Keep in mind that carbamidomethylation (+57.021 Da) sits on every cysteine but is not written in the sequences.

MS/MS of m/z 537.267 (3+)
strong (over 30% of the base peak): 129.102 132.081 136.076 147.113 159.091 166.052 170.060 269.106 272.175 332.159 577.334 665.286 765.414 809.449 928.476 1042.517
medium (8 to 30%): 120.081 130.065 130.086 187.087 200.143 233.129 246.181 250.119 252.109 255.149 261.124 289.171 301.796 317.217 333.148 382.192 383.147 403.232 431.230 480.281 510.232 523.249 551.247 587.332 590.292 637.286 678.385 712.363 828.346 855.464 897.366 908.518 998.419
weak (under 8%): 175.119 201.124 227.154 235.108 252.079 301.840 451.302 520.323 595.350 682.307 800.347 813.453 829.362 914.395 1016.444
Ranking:
  WIMHNYSTPYAVK, confident
Elemental formula: C76H108N18O19S
Bonds covered: 10 of 12
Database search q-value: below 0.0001
Protein: O-methyltransferase C-terminal domain-containing protein (SMACR_04306, A0A8S8ZY49)
Protein positions: 391-403
Species: Sordaria macrospora
Observed mass: 1608.779 Da
Order not fixed by the main ion series: W1-M3
What each peak is: 129.102 = y1-H2O+, 130.086 = y1-NH3+, 136.076 = Imm-Y, 147.113 = y1+, 159.091 = Imm-W, 233.129 = int(PY-CO), 235.108 = int(YA), 246.181 = y2+, 252.109 = int(HN), 261.124 = int(PY), 269.106 = int(MH), 272.175 = a2+, 289.171 = y5++, 317.217 = y3+, 332.159 = int(PYA), 333.148 = b5-NH3++, 382.192 = int(IMH), 383.147 = int(MHN), 431.230 = int(PYAV), 480.281 = y4+, 577.334 = y5+, 590.292 = y10++, 665.286 = b5-NH3+, 678.385 = y6+, 682.307 = b5+, 765.414 = y7+, 828.346 = b6-NH3+, 914.395 = b7-H2O+, 928.476 = y8+, 1042.517 = y9+

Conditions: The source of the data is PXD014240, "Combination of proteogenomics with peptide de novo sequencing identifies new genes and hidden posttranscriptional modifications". The biological material was derived from Sordaria macrospora. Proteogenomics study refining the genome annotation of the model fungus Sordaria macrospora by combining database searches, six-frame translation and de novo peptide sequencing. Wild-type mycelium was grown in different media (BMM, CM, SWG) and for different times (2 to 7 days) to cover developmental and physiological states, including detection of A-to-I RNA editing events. The sample: strain: R19027 (wild type); genotype: wild type; genome: PRJNA391581; material: mycelium; time: 7 days; medium: BMM liquid medium; method: trypsin digestion, pH 8. Protease used: trypsin.